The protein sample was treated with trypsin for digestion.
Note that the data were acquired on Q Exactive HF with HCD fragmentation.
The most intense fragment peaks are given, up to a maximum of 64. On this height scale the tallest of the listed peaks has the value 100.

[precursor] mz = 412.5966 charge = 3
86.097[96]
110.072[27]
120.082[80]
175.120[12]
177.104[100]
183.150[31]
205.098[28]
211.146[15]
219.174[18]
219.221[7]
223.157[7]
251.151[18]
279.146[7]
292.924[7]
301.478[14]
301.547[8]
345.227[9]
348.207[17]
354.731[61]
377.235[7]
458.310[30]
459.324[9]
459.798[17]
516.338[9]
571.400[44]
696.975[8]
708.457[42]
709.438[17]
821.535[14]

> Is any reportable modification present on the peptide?
Negative.

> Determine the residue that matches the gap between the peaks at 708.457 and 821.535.
Peak-to-peak difference 113.078; matches leucine or isoleucine (L/I), residue mass 113.084.

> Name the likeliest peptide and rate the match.
GFLPIHLLGLR - near certain

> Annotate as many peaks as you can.
a2: 177.104
L/I immonium: 86.097
F immonium: 120.082
y6^2+: 354.731
y5: 571.400
y6: 708.457
LP-28 internal: 183.150
y4: 458.310
b2: 205.098
H immonium: 110.072
IH internal: 251.151
y8^2+: 459.798
PIH internal: 348.207
LP internal: 211.146
y7: 821.535
y1: 175.120
y9^2+: 516.338
y3: 345.227
IH-28 internal: 223.157

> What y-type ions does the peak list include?
y1, y3, y4, y5, y6, y7, y8 and y9.